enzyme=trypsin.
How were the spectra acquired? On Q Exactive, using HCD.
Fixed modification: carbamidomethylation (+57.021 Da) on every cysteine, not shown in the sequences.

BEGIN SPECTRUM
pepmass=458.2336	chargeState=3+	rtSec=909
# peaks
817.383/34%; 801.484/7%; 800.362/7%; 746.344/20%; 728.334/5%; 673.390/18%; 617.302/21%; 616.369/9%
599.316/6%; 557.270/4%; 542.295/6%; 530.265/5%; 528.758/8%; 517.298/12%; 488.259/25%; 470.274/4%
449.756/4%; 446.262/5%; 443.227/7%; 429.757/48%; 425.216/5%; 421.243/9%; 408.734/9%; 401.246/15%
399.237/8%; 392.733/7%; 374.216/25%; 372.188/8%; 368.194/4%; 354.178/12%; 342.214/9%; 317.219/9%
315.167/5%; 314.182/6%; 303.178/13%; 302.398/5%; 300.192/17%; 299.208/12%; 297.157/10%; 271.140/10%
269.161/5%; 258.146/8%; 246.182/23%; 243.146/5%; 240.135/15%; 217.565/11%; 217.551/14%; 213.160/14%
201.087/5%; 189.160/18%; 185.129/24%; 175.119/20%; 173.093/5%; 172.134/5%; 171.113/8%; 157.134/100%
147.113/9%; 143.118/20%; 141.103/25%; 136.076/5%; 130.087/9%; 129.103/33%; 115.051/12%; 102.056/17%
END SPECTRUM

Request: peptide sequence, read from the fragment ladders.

From precursor m/z 458.2336 and charge 3+, the neutral mass comes to 1371.679 Da.

y series (read from the C-terminus; start 19.018, water plus a proton):
y1 175.119: +156.101 = R
y2 303.178: +128.059 = Q
y3 374.216: +71.038 = A
y4 488.259: +114.043 = N
y5 617.302: +129.043 = E
y6 746.344: +129.042 = E
y7 817.383: +71.039 = A
Interval from the last y ion to the full peptide (MH+): 555.30 = residues not identified by this step

From these steps alone: <gap 555.30>AEENAQR.

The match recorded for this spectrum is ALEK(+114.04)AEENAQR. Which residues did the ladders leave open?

- ALEK(+114.04): calculated 555.302, observed 555.30
Peptide mass: 1371.674 Da (calculated).

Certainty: high
Marked peaks: [(157.134, "a(2)"), (817.383, "y(7)"), (374.216, "y(3)"), (488.259, "y(4)"), (185.129, "b(2)"), (617.302, "y(5)"), (175.119, "y(1)"), (746.344, "y(6)"), (102.056, "Imm-E"), (303.178, "y(2)"), (443.227, "internal-EK(+114.04)A"), (800.362, "y(7)-NH3"), (728.334, "y(6)-H2O"), (530.265, "y(8)++"), (425.216, "internal-EK(+114.04)A-H2O")]